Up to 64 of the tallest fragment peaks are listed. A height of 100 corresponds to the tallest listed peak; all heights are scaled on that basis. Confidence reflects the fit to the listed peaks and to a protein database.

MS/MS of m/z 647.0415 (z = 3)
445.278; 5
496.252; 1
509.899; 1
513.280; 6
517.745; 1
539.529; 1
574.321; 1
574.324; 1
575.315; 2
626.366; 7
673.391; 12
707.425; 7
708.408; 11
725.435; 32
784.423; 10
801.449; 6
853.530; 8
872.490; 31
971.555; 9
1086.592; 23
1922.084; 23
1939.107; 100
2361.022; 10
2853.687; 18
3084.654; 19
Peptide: QRLDIVKDVAQVEGIQK
Posterior probability: 0.99
Theoretical neutral mass: 1938.0898 Da | Precursor mass error: +6.6 ppm | Intensity explained: 78% | Backbone bonds with an ion: 10 of 16 | Residues whose order the peaks leave open: Q1-D4, G14-K17
Annotation:
y4: 445.278
b4-NH3: 496.252
b4: 513.280
y5: 574.321
b5: 626.366
y6: 673.391
b6-H2O: 707.425
b6-NH3: 708.408
b6: 725.435
y7-NH3: 784.423
y7: 801.449
b7: 853.530
y8: 872.490
y9: 971.555
y10: 1086.592
precursor: 1939.107

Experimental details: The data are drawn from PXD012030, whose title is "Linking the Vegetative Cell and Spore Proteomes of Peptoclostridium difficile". The sample derives from Clostridioides difficile 630. Experimental condition: strain: 630; method: 15N metabolic labelling; ZIC-HILIC fractionation; nanoLC FT-ICR MS/MS. Cleavage enzyme: trypsin.